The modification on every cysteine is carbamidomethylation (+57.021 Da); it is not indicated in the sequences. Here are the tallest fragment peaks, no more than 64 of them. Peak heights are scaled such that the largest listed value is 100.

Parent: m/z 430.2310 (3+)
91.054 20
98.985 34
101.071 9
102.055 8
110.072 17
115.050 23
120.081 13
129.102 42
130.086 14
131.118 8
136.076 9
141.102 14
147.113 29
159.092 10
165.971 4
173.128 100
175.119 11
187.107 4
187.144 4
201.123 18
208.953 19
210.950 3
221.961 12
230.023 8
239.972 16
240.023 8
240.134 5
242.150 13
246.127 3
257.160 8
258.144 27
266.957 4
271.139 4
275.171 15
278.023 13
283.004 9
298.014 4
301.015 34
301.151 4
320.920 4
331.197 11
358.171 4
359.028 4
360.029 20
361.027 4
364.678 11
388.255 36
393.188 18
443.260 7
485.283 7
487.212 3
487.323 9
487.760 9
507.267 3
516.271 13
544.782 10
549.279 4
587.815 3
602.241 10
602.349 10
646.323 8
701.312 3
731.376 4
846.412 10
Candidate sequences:
* SLK[GG]DEDVLQK | high, 99%
Calculated mass: 1287.6670 Da
Share of listed intensity explained: 44%
Cleavages seen: 7 of 9
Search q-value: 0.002
Peak assignments: 147.113 y1, 275.171 y2, 388.255 y3, 487.323 y4, 602.349 y5, 846.412 y7, 544.782 y8 2+, 201.123 b2, 443.260 b3, 129.102 y1-H2O, 130.086 y1-NH3, 257.160 y2-H2O, 258.144 y2-NH3, 173.128 a2, 487.212 K[GG]DE internal, 602.241 K[GG]DED internal, 101.071 immonium Q, 102.055 immonium E

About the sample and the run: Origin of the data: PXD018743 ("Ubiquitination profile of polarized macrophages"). Taxon: Mus musculus. Conditions of this sample: material: macrophages; treatment: vehicle (PBS); extract: K-ε-GG ubiquitin remnant peptide enrichment. Protease: trypsin. Precursors were fragmented using HCD; instrument: Q Exactive.